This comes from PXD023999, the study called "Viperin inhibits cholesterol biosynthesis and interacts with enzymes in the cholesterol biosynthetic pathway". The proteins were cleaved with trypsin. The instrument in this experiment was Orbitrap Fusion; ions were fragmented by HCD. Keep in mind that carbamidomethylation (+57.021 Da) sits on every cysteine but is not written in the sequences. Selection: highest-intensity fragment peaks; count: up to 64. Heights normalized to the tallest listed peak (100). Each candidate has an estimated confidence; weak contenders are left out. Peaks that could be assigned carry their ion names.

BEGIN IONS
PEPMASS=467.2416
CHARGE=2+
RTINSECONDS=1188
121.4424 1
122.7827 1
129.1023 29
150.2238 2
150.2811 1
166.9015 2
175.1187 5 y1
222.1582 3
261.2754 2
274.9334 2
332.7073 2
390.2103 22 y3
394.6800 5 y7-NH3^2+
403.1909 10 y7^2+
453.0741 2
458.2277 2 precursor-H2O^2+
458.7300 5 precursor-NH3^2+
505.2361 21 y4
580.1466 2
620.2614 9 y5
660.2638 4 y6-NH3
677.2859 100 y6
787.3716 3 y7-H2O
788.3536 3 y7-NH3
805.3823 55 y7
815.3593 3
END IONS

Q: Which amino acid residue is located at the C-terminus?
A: Arginine (R).

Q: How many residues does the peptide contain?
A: Residue count: 8.

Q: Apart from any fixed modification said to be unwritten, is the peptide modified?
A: No, none.

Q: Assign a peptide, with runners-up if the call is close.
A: KKGDDQSR
Probability: 99%

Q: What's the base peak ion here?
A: The ion observed at m/z 677.2859 is y6. It represents the last 6 residues (GDDQSR), charge 1+.